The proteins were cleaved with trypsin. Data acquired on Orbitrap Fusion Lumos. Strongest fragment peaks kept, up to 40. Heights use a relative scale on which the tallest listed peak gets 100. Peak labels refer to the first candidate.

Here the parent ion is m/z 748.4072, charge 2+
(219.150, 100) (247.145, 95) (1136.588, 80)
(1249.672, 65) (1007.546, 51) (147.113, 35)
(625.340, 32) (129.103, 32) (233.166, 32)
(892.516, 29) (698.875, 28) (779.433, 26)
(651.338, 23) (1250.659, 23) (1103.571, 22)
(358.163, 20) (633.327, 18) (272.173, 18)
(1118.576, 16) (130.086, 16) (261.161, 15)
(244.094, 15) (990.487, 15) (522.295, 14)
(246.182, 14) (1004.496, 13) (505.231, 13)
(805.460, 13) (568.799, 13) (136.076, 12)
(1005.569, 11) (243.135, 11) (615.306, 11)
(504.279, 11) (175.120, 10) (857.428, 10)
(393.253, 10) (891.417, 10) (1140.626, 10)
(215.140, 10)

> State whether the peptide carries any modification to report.
The answer is no.

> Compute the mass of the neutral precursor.
By the relation M = (m/z − 1.00728) × 2, M is 1494.800 Da.

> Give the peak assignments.
| m/z | ion |
|---|---|
| 147.11 | y1 |
| 246.18 | y2 |
| 393.25 | y3 |
| 522.30 | y4 |
| 651.34 | y5 |
| 779.43 | y6 |
| 892.52 | y7 |
| 1007.55 | y8 |
| 504.28 | y8^2+ |
| 1136.59 | y9 |
| 568.80 | y9^2+ |
| 1249.67 | y10 |
| 625.34 | y10^2+ |
| 698.88 | y11^2+ |
| 247.15 | b2 |
| 1103.57 | b9 |
| 129.10 | y1-18 |
| 130.09 | y1-17 |
| 633.33 | y5-18 |
| 1118.58 | y9-18 |
| 219.15 | a2 |
| 215.14 | internal IE-28 |
| 233.17 | internal FI-28 |
| 243.14 | internal IE |
| 261.16 | internal FI |
| 358.16 | internal IED |
| 505.23 | internal FIED |

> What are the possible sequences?
VFIEDLKEEFVK
Posterior probability: 99%

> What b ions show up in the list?
b2 and b9.

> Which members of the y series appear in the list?
y1, y2, y3, y4, y5, y6, y7, y8, y9, y10 and y11.

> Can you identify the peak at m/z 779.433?
m/z 779.433 = y6; the last 6 residues (KEEFVK), charge 1+.